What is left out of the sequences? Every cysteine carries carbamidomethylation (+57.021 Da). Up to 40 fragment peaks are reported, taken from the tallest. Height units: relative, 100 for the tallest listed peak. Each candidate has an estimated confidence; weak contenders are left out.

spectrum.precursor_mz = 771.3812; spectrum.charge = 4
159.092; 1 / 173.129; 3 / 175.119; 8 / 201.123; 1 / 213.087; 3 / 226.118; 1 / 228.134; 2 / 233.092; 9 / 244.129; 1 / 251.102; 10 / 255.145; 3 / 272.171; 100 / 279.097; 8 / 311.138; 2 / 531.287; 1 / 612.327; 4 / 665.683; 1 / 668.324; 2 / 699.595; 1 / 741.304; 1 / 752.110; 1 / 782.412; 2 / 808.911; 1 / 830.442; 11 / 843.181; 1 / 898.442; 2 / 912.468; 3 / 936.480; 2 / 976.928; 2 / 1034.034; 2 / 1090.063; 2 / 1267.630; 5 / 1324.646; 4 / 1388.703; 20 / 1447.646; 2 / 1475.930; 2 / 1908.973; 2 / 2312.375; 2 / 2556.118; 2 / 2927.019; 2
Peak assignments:
175.119 y1
213.087 internal PD
244.129 internal DK
251.102 a2
255.145 y2-NH3
272.171 y2
279.097 b2
311.138 internal FY
830.442 y14++
1090.063 y18++
Peptide call: YDTDFYVLDKYPLAVRPFYTMPDPR, 60% or other, 40%
Precursor neutral mass: 3081.496 Da

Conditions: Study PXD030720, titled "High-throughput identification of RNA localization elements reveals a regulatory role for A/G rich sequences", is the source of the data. Organism(s): Mus musculus. Recorded for this sample: material: RNA pull-down eluate from differentiated neuronal cell lysate; extract: desthiobiotinylated RNA affinity purification. Peptides were produced with trypsin as the protease. Run on Q Exactive HF. Processing: isotope clusters collapsed and converted to charge 1; other peaks left as measured.